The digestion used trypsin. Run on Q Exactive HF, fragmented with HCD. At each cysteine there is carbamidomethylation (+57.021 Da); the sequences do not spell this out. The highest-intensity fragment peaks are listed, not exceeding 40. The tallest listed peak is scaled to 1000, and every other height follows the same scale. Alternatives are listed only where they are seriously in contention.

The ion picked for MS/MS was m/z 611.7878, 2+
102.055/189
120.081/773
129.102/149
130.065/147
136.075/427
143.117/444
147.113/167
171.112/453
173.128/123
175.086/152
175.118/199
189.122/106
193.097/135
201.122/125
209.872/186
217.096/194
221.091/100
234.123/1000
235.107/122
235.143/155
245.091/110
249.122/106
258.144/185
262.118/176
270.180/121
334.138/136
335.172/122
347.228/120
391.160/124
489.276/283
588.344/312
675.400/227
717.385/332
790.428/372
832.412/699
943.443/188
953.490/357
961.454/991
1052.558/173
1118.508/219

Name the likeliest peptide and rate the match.
NFEDEVNSLR
Match confidence: 99%

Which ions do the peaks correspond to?
234.123 (a2), 961.454 (y8), 120.081 (F immonium), 832.412 (y7), 717.385 (y6), 588.344 (y5), 489.276 (y4), 175.118 (y1), 102.055 (E immonium), 943.443 (y8-H2O), 262.118 (b2), 201.122 (internal SL), 391.160 (b3), 173.128 (internal SL-CO), 245.091 (b2-NH3)
Likely co-fragmented peptide: GIVYDTGGLSIK [z=2] - 147.113 (y1), 171.112 (b2), 270.180 (b3), 347.228 (y3), 675.400 (y7), 790.428 (y8), 953.490 (y9), 1052.558 (y10)